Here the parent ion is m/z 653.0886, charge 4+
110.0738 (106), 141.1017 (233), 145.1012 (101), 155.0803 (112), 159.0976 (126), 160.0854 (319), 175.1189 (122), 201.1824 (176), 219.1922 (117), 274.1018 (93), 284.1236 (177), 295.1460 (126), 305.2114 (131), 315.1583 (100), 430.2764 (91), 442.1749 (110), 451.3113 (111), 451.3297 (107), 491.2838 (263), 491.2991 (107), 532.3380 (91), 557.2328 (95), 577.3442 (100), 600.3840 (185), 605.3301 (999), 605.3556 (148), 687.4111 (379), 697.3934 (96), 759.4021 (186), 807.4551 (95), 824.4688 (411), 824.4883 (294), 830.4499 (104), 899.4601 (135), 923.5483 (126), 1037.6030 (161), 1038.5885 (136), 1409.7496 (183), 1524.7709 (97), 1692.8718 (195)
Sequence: [iTRAQ8plex]-WNPGASPADTGDVNVHSGIIAAR (confidence 0.99)
Calculated monoisotopic mass: 2608.3301 Da | Error: -1.8 ppm | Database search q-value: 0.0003 | Observed mass: 2608.325 Da | Order taken from the database: P3-G4, P7-A8, T10-V13, G18-I19
Peak labels:
110.0738 106 H immonium
141.1017 233 ?
145.1012 101 ?
155.0803 112 int PG
159.0976 126 y(3)²⁺
160.0854 319 ?
175.1189 122 y(1)
201.1824 176 ?
219.1922 117 ?
274.1018 93 int DTG
284.1236 177 int PAD
295.1460 126 ?
305.2114 131 tag ion
315.1583 100 ?
430.2764 91 y(4)
442.1749 110 ?
451.3113 111 ?
451.3297 107 ?
491.2838 263 ?
491.2991 107 b(1)
532.3380 91 ?
557.2328 95 ?
577.3442 100 a(2)
600.3840 185 y(6)
605.3301 999 b(2)
605.3556 148 ?
687.4111 379 y(7)
697.3934 96 ?
759.4021 186 b(4)
807.4551 95 y(8)-NH3
824.4688 411 y(8)
824.4883 294 ?
830.4499 104 b(5)
899.4601 135 b(6)-H2O
923.5483 126 y(9)
1037.6030 161 y(10)
1038.5885 136 ?
1409.7496 183 y(14)
1524.7709 97 y(15)
1692.8718 195 y(17)

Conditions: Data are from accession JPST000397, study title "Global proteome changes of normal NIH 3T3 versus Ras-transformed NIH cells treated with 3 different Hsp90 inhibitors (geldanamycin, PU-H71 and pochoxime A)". Organism(s): Mus musculus. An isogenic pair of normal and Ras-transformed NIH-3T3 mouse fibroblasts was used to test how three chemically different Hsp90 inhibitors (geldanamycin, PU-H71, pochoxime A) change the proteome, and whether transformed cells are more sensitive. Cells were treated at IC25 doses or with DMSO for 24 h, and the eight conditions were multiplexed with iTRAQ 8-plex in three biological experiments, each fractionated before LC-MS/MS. Cell pellets after 24 h inhibitor or DMSO treatment; tryptic digestion, iTRAQ 8-plex labelling, peptide fractionation, LC-MS/MS on TripleTOF 5600, quantification with ProteinPilot. Sample conditions: material: cultured fibroblast cells; time: 24 h treatment; medium: DMEM with 10% fetal bovine serum; mixed in run: normal NIH-3T3 and Ras-transformed NIH-3T3 cells treated with vehicle (DMSO), geldanamycin, PU-H71 or pochoxime A. The peptides result from digestion with trypsin. Measured on TripleTOF 5600.